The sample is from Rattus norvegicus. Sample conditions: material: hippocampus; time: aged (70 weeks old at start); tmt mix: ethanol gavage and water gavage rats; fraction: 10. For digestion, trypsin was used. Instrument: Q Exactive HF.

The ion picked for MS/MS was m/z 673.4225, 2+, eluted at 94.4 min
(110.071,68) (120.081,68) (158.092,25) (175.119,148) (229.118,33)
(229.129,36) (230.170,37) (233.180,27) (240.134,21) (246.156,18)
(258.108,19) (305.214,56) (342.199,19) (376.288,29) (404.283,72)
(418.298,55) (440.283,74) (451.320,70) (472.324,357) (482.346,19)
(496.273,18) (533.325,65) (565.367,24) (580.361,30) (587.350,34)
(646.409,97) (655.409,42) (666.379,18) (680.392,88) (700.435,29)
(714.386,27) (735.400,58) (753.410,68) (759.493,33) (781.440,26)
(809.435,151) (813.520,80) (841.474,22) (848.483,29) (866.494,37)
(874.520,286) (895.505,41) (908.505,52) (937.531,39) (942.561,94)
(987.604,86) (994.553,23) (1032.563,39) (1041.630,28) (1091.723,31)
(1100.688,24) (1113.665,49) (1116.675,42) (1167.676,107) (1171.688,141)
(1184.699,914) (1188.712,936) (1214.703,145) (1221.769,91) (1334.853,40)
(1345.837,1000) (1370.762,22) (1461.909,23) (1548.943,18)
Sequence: (+304.21)-VELIDLLAR (99%)
PTMs: a TMTpro tag on the N-terminus
Calculated monoisotopic mass: 1344.8301 Da
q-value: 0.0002
Order not fixed by the main ion series: none
Assignments:
158.092 y(1)-NH3
175.119 y(1)
229.129 y(2)-NH3
246.156 y(2)
305.214 tag ion
376.288 a(1)
404.283 b(1)
472.324 y(4)
533.325 b(2)
587.350 y(5)
646.409 b(3)
700.435 y(6)
759.493 b(4)
813.520 y(7)
874.520 b(5)
942.561 y(8)
987.604 b(6)
1100.688 b(7)
1345.837 parent